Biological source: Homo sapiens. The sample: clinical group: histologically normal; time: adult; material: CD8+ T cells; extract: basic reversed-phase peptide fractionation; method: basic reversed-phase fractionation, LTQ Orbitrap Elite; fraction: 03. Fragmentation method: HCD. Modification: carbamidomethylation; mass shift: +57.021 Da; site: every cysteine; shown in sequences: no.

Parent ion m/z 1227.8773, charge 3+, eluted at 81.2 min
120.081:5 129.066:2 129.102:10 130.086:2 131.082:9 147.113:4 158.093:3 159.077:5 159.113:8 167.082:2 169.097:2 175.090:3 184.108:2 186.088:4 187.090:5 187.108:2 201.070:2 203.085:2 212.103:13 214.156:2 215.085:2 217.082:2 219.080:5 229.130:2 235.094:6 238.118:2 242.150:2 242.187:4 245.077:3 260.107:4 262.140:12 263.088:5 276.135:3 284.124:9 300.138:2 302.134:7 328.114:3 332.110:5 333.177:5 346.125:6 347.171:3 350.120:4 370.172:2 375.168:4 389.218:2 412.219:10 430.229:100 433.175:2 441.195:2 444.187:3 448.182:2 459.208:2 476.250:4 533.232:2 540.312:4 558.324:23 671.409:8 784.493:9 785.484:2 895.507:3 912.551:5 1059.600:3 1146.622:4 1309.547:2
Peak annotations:
ion	m/z
y(1)	147.113
y(2)	262.140
y(3)	333.177
y(4)	430.229
y(5)	558.324
y(6)	671.409
y(7)	784.493
y(8)	912.551
y(1)-H2O	129.102
y(1)-NH3	130.086
y(4)-H2O	412.219
y(5)-H2O	540.312
internal AG	129.066
internal NA-CO	158.093
internal SV-CO	159.113
internal PA	169.097
internal AM-CO	175.090
internal NA	186.088
internal SV	187.108
internal MS-H2O	201.070
internal AM	203.085
internal QI-CO	214.156
internal DE-CO	217.082
internal MS	219.080
internal MM-CO	235.094
internal QI	242.150
internal LK	242.187
internal DE	245.077
internal GAM	260.107
internal MM	263.088
internal FQ	276.135
internal PAD	284.124
internal SVD	302.134
internal DET-H2O	328.114
internal MMS-H2O	332.110
internal DET	346.125
internal MMS	350.120
internal FQI	389.218
internal MSVD	433.175
internal FDNA	448.182
internal DETL	459.208
internal SFQI	476.250
imm F	120.081
What it could be: {"[+42.0106]-PNYCGEFDNAGAMMSVDETLMCSFQILKPADK": 0.90}
Modified residues: acetylation on the N-terminus; Elemental formula: C157H241N39O53S5; Precursor mass error: +3.7 ppm; Bond coverage: 8 of 31; Protein match: Serine/threonine-protein phosphatase PP1-alpha catalytic subunit (PPP1CA, P62136); Position in protein: 270-301; Organism: Homo sapiens; Order not fixed by the main ion series: P1-F24